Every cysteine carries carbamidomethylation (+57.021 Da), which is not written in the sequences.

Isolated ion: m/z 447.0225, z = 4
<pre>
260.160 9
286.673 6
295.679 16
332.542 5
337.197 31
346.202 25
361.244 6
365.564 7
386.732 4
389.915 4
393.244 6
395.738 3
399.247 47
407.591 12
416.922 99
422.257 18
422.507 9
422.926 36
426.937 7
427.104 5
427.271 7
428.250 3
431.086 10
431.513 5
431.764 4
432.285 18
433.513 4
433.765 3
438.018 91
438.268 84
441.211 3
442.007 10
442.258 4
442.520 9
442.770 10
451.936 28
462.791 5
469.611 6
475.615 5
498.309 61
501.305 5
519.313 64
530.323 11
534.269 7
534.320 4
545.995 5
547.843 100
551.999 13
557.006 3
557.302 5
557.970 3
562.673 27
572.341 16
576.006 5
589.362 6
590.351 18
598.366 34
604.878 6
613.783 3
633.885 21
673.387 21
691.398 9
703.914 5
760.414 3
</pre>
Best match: RIVITRNAAVTASAKTL
ID confidence: 99%
Competing matches: nothing close
Calculated monoisotopic mass: 1784.0632 Da
Mass error: -1.3 ppm
Bonds covered: 9 of 16
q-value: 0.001
Measured neutral mass: 1784.061 Da
Identified fragments:
- y5^2, 260.160
- y6-18^2, 286.673
- y6^2, 295.679
- b9^3, 332.542
- y7-18^2, 337.197
- y7^2, 346.202
- y3, 361.244
- b10^3, 365.564
- y8-18^2, 386.732
- y8^2, 395.738
- b11^3, 399.247
- b12^3, 422.926
- b7^2, 427.271
- y4, 432.285
- parent-18^4, 442.520
- parent-17^4, 442.770
- b13^3, 451.936
- b8^2, 462.791
- b14^3, 475.615
- b9^2, 498.309
- y5-18, 501.305
- y5, 519.313
- b10^2, 547.843
- b16^3, 551.999
- y6-18, 572.341
- b11-18^2, 589.362
- y6, 590.351
- b11^2, 598.366
- b12^2, 633.885
- y7-18, 673.387
- y7, 691.398
- b14-18^2, 703.914

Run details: Taxonomy: Chlamydomonas reinhardtii. Co-fractionation and crosslinking mass spectrometry to discover conserved protein complexes in Chlamydomonas reinhardtii. A native cell extract was separated by size exclusion chromatography. Each fraction was crosslinked with DSSO and digested with trypsin or chymotrypsin, and each digest was run twice. Experimental condition: run type: fraction series; strain: UTEX 90; material: whole-cell native extract; treatment: DSSO crosslinking (0.5 mM, 1 hour); extract: size exclusion chromatography fraction of native extract; fraction: SEC fraction 14. Protease: chymotrypsin. Fragment spectra were generated by CID and measured on Orbitrap Fusion Lumos.